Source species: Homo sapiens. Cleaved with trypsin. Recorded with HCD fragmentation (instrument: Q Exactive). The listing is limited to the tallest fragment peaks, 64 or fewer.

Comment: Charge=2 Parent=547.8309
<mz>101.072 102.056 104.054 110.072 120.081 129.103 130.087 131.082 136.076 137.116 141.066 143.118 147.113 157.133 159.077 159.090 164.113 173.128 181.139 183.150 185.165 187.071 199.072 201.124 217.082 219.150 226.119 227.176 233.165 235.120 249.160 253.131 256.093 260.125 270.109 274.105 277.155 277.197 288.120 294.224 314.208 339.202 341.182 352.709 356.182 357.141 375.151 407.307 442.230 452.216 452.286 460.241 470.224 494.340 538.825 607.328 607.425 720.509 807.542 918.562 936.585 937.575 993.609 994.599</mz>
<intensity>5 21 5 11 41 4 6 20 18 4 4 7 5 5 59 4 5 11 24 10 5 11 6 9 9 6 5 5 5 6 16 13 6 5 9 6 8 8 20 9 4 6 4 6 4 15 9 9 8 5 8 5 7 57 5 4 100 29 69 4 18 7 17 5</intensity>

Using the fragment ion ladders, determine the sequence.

The precursor m/z of 547.8309 at charge 2+ translates to a neutral mass of 1093.647 Da.

With water plus a proton (19.018) as the starting point, the y ladder from the C-terminus reads:
y1 181.139: +162.121 = R(+6.02)
y2 294.224: +113.085 = L/I
y3 407.307: +113.083 = L/I
y4 494.340: +87.033 = S
y5 607.425: +113.085 = L/I
y6 720.509: +113.084 = L/I
y7 807.542: +87.033 = S
y8 936.585: +129.043 = E
y9 993.609: +57.024 = G
From the final y ion to the full peptide (MH+): 101.05 = T

For the b series, read from the N-terminus and start from a proton (1.007):
b2 159.077: +158.070 = maybe A + S, or G + T; order not shown
b3 288.120: +129.043 = E
b4 375.151: +87.031 = S

Peptide match TGESILSLLR(+6.02); calc. mass 1093.644 Da. Telling L from I takes more than these masses.

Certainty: 99%
Labelled peaks:
607.43	y5
807.54	y7
159.08	b2
494.34	y4
720.51	y6
181.14	y1
102.06	imm. E
288.12	b3
131.08	a2
936.59	y8
993.61	y9
357.14	b4-H2O
173.13	int SI-CO
187.07	int GE
375.15	b4
294.22	y2
270.11	b3-H2O
407.31	y3
201.12	int SI
217.08	int ES
277.20	y2-NH3
470.22	b5-H2O
199.07	int ES-H2O
256.09	int GES-H2O
274.11	int GES
260.13	a3
227.18	int IL
164.11	y1-NH3
538.83	prec-H2O++
314.21	int SIL
141.07	b2-H2O